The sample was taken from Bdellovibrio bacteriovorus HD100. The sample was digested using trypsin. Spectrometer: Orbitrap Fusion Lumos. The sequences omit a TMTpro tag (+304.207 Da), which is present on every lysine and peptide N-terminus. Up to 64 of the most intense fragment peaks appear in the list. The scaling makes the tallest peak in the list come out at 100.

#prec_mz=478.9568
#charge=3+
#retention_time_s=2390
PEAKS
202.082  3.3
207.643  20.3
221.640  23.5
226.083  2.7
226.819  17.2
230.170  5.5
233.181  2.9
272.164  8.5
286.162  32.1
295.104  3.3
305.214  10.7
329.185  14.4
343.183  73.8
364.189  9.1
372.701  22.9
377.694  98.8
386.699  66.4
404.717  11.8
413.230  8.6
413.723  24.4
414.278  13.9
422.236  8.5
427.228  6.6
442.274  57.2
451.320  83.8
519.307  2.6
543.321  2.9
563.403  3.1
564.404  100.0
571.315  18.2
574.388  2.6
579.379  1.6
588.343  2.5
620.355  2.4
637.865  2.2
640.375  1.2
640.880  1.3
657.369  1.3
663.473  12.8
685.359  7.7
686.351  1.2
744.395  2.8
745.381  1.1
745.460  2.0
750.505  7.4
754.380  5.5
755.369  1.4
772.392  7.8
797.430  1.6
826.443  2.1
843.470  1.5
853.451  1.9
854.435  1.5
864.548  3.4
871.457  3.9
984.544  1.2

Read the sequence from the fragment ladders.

Precursor record: m/z 478.9568 | charge 3+ | neutral mass 1433.849 Da.

The y ladder begins at 19.018 (water plus a proton) and is read from the C-terminus:
y1 451.320: +432.302 = K(+304.21)
y2 564.404: +113.084 = L/I
y3 663.473: +99.069 = V
y4 750.505: +87.032 = S
y5 864.548: +114.043 = N
Delta (MH+ - last y): 570.31 = maybe E + H, after taking off the terminal +304.21; order not shown

b series, read from the N-terminus, beginning at a proton (1.007):
b1 442.274: +441.267 = H with the terminal +304.21
b2 571.315: +129.041 = E
b3 685.359: +114.044 = N
b4 772.392: +87.033 = S
b5 871.457: +99.065 = V
b6 984.544: +113.087 = L/I
From the last b ion to the whole peptide (MH+ - H2O): 432.30 = K(+304.21)

The match is HENSVLK (calculated mass 1433.849 Da). The ladders do not distinguish L from I.

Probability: 99%
Matched peaks: int NS at 202.082, b1^2 at 221.640, b2^2 at 286.162, tag ion at 305.214, b3^2 at 343.183, b4-H2O^2 at 377.694, b4^2 at 386.699, a1 at 414.278, b5-H2O^2 at 427.228, b1 at 442.274, y1 at 451.320, a2 at 543.321, y2 at 564.404, b2 at 571.315, a3 at 657.369, y3 at 663.473, b3 at 685.359, a4 at 744.395, y4 at 750.505, b4-H2O at 754.380, b4-NH3 at 755.369, b4 at 772.392, a5 at 843.470, b5-H2O at 853.451, b5-NH3 at 854.435, y5 at 864.548, b5 at 871.457, b6 at 984.544